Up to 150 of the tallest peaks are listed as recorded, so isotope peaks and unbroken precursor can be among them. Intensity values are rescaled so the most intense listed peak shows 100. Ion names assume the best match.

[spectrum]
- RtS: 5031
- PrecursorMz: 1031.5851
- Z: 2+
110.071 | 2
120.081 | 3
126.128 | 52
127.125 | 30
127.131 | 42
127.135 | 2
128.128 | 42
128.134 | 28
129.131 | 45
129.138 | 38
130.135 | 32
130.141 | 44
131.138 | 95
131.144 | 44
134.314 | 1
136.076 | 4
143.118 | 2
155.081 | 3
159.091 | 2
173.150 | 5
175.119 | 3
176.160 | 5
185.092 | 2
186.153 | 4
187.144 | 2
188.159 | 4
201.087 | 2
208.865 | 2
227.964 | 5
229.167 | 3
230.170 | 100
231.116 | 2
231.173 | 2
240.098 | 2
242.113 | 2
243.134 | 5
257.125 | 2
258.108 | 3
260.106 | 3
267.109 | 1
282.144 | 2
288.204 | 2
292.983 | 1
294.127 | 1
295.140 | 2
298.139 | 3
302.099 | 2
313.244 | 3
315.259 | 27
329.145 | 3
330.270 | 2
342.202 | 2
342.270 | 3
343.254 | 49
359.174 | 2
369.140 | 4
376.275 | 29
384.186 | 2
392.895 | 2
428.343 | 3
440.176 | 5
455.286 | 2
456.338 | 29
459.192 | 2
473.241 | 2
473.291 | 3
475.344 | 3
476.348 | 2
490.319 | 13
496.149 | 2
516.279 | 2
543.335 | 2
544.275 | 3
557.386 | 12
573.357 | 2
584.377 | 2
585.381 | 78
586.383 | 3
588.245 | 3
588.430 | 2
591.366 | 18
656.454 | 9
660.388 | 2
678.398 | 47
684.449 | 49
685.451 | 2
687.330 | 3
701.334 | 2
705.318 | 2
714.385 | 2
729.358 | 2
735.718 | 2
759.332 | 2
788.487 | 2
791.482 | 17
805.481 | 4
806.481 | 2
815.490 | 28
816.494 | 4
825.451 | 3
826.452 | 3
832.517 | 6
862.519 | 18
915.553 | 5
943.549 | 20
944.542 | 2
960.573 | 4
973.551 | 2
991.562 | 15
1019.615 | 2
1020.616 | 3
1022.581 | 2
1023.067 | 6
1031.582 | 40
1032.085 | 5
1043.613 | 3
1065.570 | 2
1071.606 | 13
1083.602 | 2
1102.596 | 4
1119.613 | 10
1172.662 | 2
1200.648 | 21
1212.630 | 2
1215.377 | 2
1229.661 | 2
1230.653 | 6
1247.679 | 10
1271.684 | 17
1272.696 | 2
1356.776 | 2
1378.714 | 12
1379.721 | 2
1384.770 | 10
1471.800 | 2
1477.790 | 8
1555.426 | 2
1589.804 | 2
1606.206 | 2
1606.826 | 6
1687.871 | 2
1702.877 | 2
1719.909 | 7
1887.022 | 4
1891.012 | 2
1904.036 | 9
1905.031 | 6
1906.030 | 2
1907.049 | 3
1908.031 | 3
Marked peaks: 376.28 = y1, 490.32 = y2, 591.37 = y3, 678.40 = y4, 791.48 = y5, 862.52 = y6, 991.56 = y7, 1119.61 = y8, 1247.68 = y9, 1378.71 = y10, 1477.79 = y11, 1606.83 = y12, 1719.91 = y13, 343.25 = b1, 456.34 = b2, 585.38 = b3, 684.45 = b4, 815.49 = b5, 943.55 = b6, 1071.61 = b7, 1200.65 = b8, 1271.68 = b9, 1384.77 = b10, 1471.80 = b11, 473.29 = y2-NH3, 573.36 = y3-H2O, 660.39 = y4-H2O, 973.55 = y7-H2O, 1102.60 = y8-NH3, 1229.66 = y9-H2O, 1230.65 = y9-NH3, 1589.80 = y12-NH3, 1702.88 = y13-NH3, 315.26 = a1, 428.34 = a2, 557.39 = a3, 656.45 = a4, 915.55 = a6, 1043.61 = a7, 1172.66 = a8, 1356.78 = a10, 1022.58 = p-H2O²⁺, 1023.07 = p-NH3²⁺, 1031.58 = p²⁺, 201.09 = int EA, 231.12 = int VM, 240.10 = int QE-H2O, 243.13 = int LE, 257.13 = int QQ, 258.11 = int QE, 260.11 = int MQ, 329.15 = int QEA, 342.20 = int LEV, 359.17 = int VMQ, 473.24 = int LEVM, 230.17 = whole tag, 126.13 = reporter ion, 127.13 = reporter ion, 127.13 = reporter ion, 127.14 = reporter ion, 128.13 = reporter ion, 128.13 = reporter ion, 129.13 = reporter ion, 129.14 = reporter ion, 130.14 = reporter ion, 130.14 = reporter ion, 131.14 = reporter ion, 131.14 = reporter ion, 231.17 = whole tag isotope, 586.38 = b3 isotope, 685.45 = b4 isotope, 816.49 = b5 isotope, 1032.09 = p²⁺ isotope, 1272.70 = b9 isotope, 1379.72 = y10 isotope
Rank 1: (tmt)-ILEVMQQEAISTNK(tmt)
Match probability: 99%
Mods: a TMT 6/10/11-plex tag on the N-terminus and a TMT 6/10/11-plex tag on K14
Monoisotopic mass: 2061.1546 Da
Mass error: +0.5 ppm
Explained intensity: 87%
Cleavages seen: 13 of 13
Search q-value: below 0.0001
Protein match: IGF-II mRNA-binding protein, isoform L (Imp, M9NF14)

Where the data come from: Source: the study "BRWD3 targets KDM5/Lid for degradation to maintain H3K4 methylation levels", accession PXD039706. Source species: Drosophila melanogaster. Recorded for this sample: material: embryos; time: 18-24 h after egg laying; extract: anti-HA immunoprecipitation; mixed conditions: BRWD3-HA IP and Oregon-R control IP, 3 replicates each. The proteins had been digested by trypsin. The peptide ions were fragmented by HCD; the mass spectrometer was Orbitrap Fusion.